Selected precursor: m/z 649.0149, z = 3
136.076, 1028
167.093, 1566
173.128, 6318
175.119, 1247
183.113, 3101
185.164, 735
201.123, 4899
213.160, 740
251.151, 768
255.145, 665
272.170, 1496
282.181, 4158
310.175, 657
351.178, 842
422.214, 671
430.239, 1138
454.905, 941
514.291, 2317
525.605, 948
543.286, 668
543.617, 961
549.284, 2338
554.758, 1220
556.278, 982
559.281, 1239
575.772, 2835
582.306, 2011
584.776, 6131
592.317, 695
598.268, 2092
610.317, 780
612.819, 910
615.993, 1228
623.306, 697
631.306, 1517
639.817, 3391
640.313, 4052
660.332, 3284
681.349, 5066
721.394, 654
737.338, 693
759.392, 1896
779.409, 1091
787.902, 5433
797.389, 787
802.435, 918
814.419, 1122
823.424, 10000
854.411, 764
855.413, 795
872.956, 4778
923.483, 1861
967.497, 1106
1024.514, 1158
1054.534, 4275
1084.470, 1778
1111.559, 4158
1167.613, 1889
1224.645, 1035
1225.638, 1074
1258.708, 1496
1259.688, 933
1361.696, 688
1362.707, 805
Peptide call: VTVAGGVHISGLH[+57.0215]TESAPR - fair
Annotated peaks:
136.076, 1028 <?>
167.093, 1566 <?>
173.128, 6318 <a2>
175.119, 1247 <y1>
183.113, 3101 <b2-H2O>
185.164, 735 <?>
201.123, 4899 <b2>
213.160, 740 <?>
251.151, 768 <internal-HI>
255.145, 665 <y2-NH3>
272.170, 1496 <y2>
282.181, 4158 <b3-H2O>
310.175, 657 <?>
351.178, 842 <internal-GGVH>
422.214, 671 <?>
430.239, 1138 <y4>
454.905, 941 <?>
514.291, 2317 <?>
525.605, 948 <?>
543.286, 668 <?>
543.617, 961 <?>
549.284, 2338 <y16^3+>
554.758, 1220 <?>
556.278, 982 <y10^2+>
559.281, 1239 <y5>
575.772, 2835 <?>
582.306, 2011 <y17^3+>
584.776, 6131 <?>
592.317, 695 <?>
598.268, 2092 <?>
610.317, 780 <?>
612.819, 910 <y11^2+>
615.993, 1228 <y18^3+>
623.306, 697 <?>
631.306, 1517 <?>
639.817, 3391 <?>
640.313, 4052 <?>
660.332, 3284 <y6>
681.349, 5066 <y12^2+>
721.394, 654 <b8>
737.338, 693 <?>
759.392, 1896 <y14^2+>
779.409, 1091 <?>
787.902, 5433 <y15^2+>
797.389, 787 <?>
802.435, 918 <?>
814.419, 1122 <y16-H2O^2+>
823.424, 10000 <y16^2+>
854.411, 764 <y7>
855.413, 795 <y7 isotope>
872.956, 4778 <y17^2+>
923.483, 1861 <y18^2+>
967.497, 1106 <y8>
1024.514, 1158 <y9>
1054.534, 4275 <?>
1084.470, 1778 <?>
1111.559, 4158 <y10>
1167.613, 1889 <?>
1224.645, 1035 <y11>
1225.638, 1074 <y11 isotope>
1258.708, 1496 <?>
1259.688, 933 <?>
1361.696, 688 <y12>
1362.707, 805 <y12 isotope>

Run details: Sample source (organism): Homo sapiens. Experimental condition: material: cells; extract: anti-Flag immunoprecipitation. Cleavage enzyme: trypsin. These are HCD spectra acquired on Q Exactive HF.